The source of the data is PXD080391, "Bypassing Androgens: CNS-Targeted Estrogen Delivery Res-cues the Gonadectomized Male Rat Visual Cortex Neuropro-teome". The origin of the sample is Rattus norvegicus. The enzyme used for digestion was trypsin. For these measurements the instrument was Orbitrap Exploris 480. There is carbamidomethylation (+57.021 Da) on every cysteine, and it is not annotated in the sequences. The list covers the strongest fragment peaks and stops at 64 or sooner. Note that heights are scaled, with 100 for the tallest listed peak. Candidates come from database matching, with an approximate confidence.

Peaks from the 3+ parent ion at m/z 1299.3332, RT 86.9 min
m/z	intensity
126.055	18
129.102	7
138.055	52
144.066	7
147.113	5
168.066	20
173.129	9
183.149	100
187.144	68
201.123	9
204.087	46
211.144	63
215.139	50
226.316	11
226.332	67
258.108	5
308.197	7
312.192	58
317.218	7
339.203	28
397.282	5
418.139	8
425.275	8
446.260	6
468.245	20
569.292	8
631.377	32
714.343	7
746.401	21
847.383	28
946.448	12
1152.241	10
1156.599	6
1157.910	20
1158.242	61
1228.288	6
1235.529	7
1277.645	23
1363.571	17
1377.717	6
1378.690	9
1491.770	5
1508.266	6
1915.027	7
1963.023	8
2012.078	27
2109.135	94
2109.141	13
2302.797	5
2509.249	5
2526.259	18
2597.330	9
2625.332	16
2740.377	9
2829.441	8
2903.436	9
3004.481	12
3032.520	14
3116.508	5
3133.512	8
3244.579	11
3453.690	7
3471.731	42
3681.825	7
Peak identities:
* 147.11 = y1 +K
* 317.22 = y3 +GL
* 446.26 = y4 +E
* 631.38 = y6 +GK
* 746.40 = y7 +D
* 1277.65 = y11
* 1378.69 = y12 +T
* 1491.77 = y13 +L
* 1915.03 = y17
* 2012.08 = y18 +P
* 2109.14 = y19 +P
* 2526.26 = y22 +CEQ
* 2625.33 = y23 +V
* 2740.38 = y24 +D
* 2903.44 = y25 +Y
* 3004.48 = y26 +T
* 3133.51 = y27 +E
* 3471.73 = y30 +PLQ
* 3681.83 = y32 +PI
* 215.14 = b2 +TL
* 312.19 = b3 +P
* 425.28 = b4 +I
* 129.10 = y1-H2O
* 2509.25 = y22-NH3
* 3116.51 = y27-NH3
* 3453.69 = y30-H2O
* 187.14 = a2
* 397.28 = a4
* 183.15 = internal LP-CO
* 211.14 = internal LP
* 258.11 = internal QE
* 308.20 = internal PIP
* 339.20 = internal PLQ
* 418.14 = internal CEQ
* 468.25 = internal PLQE
* 569.29 = internal PLQET
Leading candidate: TLPIPLQETYDVCEQPPPLNVLTPYRDDGKEGLK (99%)
PTMs: only the fixed ones; Formula: C174H275N43O56S; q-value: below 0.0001; From protein: Actin-binding protein WASF1 (Wasf1, Q5BJU7); Protein positions: 116-149; Organism: Rattus norvegicus; Order not fixed by the main ion series: T1-L2, P5-Q7, C13-Q15, P18-V21, P24-D27, G29-K30, G32-L33